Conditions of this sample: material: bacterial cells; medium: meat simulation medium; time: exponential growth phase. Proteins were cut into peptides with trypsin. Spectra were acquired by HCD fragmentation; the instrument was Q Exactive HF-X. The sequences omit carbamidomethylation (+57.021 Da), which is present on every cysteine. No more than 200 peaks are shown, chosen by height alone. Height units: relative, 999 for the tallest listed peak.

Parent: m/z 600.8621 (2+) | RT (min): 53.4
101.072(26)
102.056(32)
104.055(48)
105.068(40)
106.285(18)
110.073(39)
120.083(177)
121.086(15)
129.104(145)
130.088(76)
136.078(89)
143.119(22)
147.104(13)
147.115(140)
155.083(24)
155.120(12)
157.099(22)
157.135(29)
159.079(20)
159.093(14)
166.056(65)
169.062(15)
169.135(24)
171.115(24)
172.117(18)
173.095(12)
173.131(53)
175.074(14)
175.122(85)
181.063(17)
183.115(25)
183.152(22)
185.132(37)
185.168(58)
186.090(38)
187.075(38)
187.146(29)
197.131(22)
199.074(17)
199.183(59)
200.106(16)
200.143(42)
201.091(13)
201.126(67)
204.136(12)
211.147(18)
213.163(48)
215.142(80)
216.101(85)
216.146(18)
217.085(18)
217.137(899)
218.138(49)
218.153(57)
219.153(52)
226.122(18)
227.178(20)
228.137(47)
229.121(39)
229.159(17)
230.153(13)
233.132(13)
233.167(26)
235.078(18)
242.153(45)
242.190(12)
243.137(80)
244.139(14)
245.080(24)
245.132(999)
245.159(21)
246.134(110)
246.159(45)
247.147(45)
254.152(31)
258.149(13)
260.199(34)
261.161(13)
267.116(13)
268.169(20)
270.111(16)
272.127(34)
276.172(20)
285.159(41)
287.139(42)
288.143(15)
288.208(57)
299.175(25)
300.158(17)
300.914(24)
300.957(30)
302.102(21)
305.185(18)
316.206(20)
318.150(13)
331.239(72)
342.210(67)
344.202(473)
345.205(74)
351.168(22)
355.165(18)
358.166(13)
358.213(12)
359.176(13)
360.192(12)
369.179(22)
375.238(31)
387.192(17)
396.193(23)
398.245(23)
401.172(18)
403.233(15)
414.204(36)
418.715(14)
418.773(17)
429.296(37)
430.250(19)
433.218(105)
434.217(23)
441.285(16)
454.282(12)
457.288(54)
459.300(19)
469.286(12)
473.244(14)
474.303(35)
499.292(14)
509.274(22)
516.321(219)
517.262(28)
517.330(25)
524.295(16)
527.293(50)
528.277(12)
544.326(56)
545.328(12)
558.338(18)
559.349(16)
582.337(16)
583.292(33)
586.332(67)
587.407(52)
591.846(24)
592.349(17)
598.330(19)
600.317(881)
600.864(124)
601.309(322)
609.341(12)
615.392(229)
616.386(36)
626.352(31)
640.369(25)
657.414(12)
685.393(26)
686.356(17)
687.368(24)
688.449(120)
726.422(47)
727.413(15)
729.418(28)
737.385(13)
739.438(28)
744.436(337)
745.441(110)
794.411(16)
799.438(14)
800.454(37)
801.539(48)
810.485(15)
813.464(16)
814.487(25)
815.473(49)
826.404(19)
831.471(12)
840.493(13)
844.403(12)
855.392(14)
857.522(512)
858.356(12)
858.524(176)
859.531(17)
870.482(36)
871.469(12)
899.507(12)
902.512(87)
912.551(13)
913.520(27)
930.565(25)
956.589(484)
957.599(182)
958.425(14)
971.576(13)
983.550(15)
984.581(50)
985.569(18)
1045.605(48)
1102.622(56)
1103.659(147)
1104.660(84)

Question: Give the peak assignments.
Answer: y1 at 147.115, y2 at 218.153, y3 at 331.239, y4 at 459.300, y5 at 516.321, y6 at 615.392, y7 at 744.436, y8 at 857.522, y9 at 956.589, y10 at 1103.659, b2 at 245.132, b3 at 344.202, b4 at 457.288, b5 at 586.332, b8 at 870.482, y1-H2O at 129.104, y1-NH3 at 130.088, y2-H2O at 200.143, y2-NH3 at 201.126, y4-H2O at 441.285, y5-NH3 at 499.292, y7-H2O at 726.422, y7-NH3 at 727.413, y8-NH3 at 840.493, a2 at 217.137, a3 at 316.206, a5 at 558.338, parent++ at 600.864, internal VG at 157.099, internal IA-CO at 157.135, internal IA at 185.132, internal VI-CO at 185.168, internal GQ at 186.090, internal VI at 213.163, internal IE-CO at 215.142, internal FV-CO at 219.153, internal EV at 229.121, internal QI at 242.153, internal IE at 243.137, internal FV at 247.147, internal VGQ at 285.159, internal GQI at 299.175, internal VIE at 342.210, internal VGQI at 398.245, internal EVGQ at 414.204, Q immonium at 101.072, E immonium at 102.056, F immonium at 120.083, F immonium M+1 at 121.086, internal IE-CO M+1 at 216.146, internal IE M+1 at 244.139, b2 M+1 at 246.134, b3 M+1 at 345.205, y5 M+1 at 517.330, y7 M+1 at 745.441, y8 M+1 at 858.524, y8 M+2 at 859.531, y9 M+1 at 957.599, y10 M+1 at 1104.660

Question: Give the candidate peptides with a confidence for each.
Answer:
* PFVIEVGQIAK (confidence 0.99)

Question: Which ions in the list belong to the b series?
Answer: b2, b3, b4, b5 and b8.

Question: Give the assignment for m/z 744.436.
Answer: The m/z 744.436 peak is y7, meaning the last 7 residues (EVGQIAK), charge 1+.